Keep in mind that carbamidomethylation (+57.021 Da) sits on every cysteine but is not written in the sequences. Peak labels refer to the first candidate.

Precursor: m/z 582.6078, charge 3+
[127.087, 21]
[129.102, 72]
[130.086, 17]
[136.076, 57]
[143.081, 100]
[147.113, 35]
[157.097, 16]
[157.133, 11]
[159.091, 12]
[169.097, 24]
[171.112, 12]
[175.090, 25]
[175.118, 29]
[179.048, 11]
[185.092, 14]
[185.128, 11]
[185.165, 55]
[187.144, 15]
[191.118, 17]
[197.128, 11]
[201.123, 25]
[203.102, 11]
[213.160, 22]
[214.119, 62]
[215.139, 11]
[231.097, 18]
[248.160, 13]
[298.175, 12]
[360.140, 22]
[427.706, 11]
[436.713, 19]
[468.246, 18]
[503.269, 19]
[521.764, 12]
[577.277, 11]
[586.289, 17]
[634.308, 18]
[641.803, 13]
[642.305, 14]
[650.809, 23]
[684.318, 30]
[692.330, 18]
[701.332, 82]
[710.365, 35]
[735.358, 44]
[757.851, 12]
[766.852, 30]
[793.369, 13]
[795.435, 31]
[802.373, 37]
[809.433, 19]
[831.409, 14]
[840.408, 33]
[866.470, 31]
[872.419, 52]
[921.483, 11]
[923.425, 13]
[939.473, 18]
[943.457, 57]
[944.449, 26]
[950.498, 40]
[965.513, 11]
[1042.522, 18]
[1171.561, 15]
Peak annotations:
| m/z | ion |
|---|---|
| 143.081 | b2 |
| 159.091 | imm W |
| 171.112 | int(VA) |
| 175.118 | y1 |
| 203.102 | int(TE-CO) |
| 214.119 | b3 |
| 231.097 | int(TE) |
| 360.140 | int(TEE) |
| 427.706 | y7-H2O^2+ |
| 436.713 | y7^2+ |
| 503.269 | y4 |
| 521.764 | y9^2+ |
| 577.277 | y10-H2O^2+ |
| 586.289 | y10^2+ |
| 634.308 | y5 |
| 641.803 | y11-H2O^2+ |
| 642.305 | y11-H2O^2+ 13C |
| 650.809 | y11^2+ |
| 692.330 | y12-H2O^2+ |
| 701.332 | y12^2+ |
| 735.358 | y6 |
| 757.851 | y13-H2O^2+ |
| 766.852 | y13^2+ |
| 793.369 | y14-H2O^2+ |
| 802.373 | y14^2+ |
| 872.419 | y7 |
| 943.457 | y8 |
| 1042.522 | y9 |
| 1171.561 | y10 |
Ranking: {"AAAMTEEVAHTMWAAR": "99%"}
Mods: none
Elemental formula: C74H116N22O23S2
Calculated monoisotopic mass: 1744.8025 Da
Explained intensity: 49%
Backbone bonds with an ion: 12 of 15
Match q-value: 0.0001
Neutral mass: 1744.802 Da
Order taken from the database: W13-A15

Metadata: Digestion enzyme: trypsin.